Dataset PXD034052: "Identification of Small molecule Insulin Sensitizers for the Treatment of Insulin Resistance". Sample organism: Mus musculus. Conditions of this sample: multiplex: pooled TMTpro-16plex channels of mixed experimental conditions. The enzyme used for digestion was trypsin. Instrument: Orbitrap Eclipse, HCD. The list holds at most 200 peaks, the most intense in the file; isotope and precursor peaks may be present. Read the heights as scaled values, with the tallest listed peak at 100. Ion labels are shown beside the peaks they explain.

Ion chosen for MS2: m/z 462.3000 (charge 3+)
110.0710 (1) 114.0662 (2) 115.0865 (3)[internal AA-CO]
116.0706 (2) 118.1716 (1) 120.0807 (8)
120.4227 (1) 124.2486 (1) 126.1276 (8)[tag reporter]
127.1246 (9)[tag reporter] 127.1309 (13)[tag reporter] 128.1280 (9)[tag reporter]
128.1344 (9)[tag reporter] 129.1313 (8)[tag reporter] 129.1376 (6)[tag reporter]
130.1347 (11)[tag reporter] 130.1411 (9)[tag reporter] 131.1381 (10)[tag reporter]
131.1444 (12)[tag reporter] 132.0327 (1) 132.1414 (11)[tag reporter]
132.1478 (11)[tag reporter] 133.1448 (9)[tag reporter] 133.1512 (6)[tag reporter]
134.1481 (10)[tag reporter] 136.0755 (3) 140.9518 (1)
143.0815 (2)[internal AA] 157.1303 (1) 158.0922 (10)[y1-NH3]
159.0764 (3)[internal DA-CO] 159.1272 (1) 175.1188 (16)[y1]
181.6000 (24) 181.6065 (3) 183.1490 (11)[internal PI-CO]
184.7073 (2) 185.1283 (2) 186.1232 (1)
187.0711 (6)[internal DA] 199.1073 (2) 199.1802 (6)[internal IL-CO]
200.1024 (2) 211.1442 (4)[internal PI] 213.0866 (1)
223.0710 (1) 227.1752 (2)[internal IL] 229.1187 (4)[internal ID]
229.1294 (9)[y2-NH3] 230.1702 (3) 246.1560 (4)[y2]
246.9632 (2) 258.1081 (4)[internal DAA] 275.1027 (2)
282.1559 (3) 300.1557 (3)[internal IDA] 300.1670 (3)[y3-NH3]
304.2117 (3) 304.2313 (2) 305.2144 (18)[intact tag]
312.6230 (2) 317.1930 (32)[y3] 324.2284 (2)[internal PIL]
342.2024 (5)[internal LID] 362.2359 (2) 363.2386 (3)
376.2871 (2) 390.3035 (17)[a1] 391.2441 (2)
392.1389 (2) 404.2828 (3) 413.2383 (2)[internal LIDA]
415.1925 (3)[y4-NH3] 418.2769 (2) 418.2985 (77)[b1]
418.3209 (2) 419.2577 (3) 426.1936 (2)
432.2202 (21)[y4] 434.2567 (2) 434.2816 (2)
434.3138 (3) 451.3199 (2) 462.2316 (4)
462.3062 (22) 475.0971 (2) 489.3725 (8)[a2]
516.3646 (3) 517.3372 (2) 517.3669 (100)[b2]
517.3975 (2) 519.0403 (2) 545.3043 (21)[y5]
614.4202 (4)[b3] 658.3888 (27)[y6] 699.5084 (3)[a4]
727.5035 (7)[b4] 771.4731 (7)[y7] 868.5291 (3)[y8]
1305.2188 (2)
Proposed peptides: {"(+304.21)-LVPILIDAAR": 0.99}
PTMs: a TMTpro tag on the N-terminus | Chemical formula: C58[13C]7H114N14[15N]2O16 | Backbone bonds with an ion: 9 of 9 | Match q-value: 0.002 | Protein: Sterol-4-alpha-carboxylate 3-dehydrogenase, decarboxylating (Nsdhl, Q9R1J0) | Residues: 200-209 | Organism: Mus musculus | Observed mass: 1383.878 Da